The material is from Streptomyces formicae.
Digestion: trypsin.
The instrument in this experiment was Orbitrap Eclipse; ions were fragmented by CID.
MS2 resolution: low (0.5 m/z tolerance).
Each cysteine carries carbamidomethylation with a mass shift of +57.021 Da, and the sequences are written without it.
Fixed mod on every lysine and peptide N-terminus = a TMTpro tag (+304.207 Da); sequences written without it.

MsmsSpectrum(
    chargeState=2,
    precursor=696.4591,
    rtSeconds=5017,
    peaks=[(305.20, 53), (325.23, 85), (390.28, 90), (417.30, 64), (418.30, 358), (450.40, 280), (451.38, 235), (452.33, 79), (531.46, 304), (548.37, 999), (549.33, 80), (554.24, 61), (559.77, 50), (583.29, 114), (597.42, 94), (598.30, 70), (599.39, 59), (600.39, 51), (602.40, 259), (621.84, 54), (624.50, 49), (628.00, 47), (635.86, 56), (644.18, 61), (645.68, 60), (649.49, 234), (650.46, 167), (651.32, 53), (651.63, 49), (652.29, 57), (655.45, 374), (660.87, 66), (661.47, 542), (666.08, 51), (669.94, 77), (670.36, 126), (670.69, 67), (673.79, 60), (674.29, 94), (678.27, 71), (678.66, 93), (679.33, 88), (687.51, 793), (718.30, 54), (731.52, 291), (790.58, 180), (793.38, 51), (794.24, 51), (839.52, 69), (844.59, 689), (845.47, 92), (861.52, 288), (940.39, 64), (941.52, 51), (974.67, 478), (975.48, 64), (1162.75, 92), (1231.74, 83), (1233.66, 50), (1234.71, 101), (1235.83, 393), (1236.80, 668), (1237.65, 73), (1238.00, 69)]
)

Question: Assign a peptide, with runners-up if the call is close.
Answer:
1) ILAELPK (0.99)

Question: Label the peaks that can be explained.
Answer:
| m/z | ion |
|---|---|
| 390.28 | a1 |
| 418.30 | b1 |
| 451.38 | y1 |
| 452.33 | y1+i |
| 531.46 | b2 |
| 548.37 | y2 |
| 549.33 | y2+i |
| 602.40 | b3 |
| 661.47 | y3 |
| 687.51 | p-H2O²⁺ |
| 731.52 | b4 |
| 790.58 | y4 |
| 844.59 | b5 |
| 845.47 | b5+i |
| 861.52 | y5 |
| 974.67 | y6 |
| 975.48 | y6+i |

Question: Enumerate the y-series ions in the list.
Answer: y1, y2, y3, y4, y5 and y6.

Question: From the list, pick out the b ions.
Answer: b1, b2, b3, b4 and b5.

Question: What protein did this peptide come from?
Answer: Long-chain-fatty-acid--CoA ligase (KY5_1551c, A0A291Q4E0), residues 532 to 538.

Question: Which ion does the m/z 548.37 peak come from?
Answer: That's y2 at m/z 548.37, in other words the last 2 residues (PK), charge 1+.